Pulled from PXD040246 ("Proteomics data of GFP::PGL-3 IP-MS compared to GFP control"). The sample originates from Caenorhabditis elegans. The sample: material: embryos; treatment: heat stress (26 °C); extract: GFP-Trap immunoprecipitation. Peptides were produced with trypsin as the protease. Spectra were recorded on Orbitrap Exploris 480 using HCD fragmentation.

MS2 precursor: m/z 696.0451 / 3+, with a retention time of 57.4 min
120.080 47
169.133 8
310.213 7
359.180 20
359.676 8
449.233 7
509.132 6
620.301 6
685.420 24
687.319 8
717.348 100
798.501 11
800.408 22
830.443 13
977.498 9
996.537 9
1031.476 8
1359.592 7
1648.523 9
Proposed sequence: STIEAGQIPVLFIPGSQGSGK
Certainty: 90%
Error: +1.4 ppm
Share of listed intensity explained: 73%
Backbone bonds with an ion: 7 of 20
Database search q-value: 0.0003
From protein: GPI inositol-deacylase (pgap-1, Q22561)
Residues: 89-109
Species: Caenorhabditis elegans
Observed mass: 2085.113 Da
Peak identities:
120.080 47 Imm-F
169.133 8 n/a
310.213 7 IPV internal
359.180 20 y8²⁺
359.676 8 n/a
449.233 7 n/a
509.132 6 n/a
620.301 6 y7
685.420 24 n/a
687.319 8 b7
717.348 100 y8
798.501 11 n/a
800.408 22 b8
830.443 13 y9
977.498 9 y10
996.537 9 b10
1031.476 8 n/a
1359.592 7 n/a
1648.523 9 n/a